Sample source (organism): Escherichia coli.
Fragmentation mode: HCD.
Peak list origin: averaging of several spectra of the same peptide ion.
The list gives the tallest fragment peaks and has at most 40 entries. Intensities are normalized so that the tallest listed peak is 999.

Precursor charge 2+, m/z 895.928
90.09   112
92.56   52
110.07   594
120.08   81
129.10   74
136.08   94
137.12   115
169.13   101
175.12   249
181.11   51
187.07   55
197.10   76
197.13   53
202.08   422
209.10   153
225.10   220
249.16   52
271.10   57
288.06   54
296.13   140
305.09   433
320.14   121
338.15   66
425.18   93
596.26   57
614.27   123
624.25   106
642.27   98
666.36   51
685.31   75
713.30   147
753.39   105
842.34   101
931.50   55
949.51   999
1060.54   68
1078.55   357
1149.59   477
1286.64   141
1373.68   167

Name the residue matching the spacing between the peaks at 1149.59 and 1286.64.
Taking the difference yields 137.05, in agreement with histidine (H), residue mass 137.06.

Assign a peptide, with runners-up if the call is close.
SNCISHAEPVSSSFAVR
Confidence in the match: near certain, 99%
Other possibilities: none

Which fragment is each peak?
[(949.51, "y9"), (110.07, "imm(H)"), (1149.59, "y11"), (305.09, "b3"), (202.08, "b2"), (1078.55, "y10"), (175.12, "y1"), (225.10, "SH internal"), (1373.68, "y13"), (209.10, "HA internal"), (713.30, "b7"), (1286.64, "y12"), (296.13, "SHA internal"), (614.27, "a6"), (320.14, "HAE-H2O internal"), (624.25, "b6-H2O"), (753.39, "y7"), (842.34, "b8"), (169.13, "PV-CO internal"), (642.27, "b6"), (425.18, "SHAE internal"), (120.08, "imm(F)"), (197.10, "SH-CO internal"), (685.31, "a7"), (1060.54, "y10-H2O"), (338.15, "HAE internal"), (931.50, "y9-H2O"), (288.06, "b3-NH3"), (197.13, "PV internal"), (181.11, "HA-CO internal"), (666.36, "y6")]

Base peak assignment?
At m/z 949.51: y9, corresponding to the last 9 residues (PVSSSFAVR), charge 1+.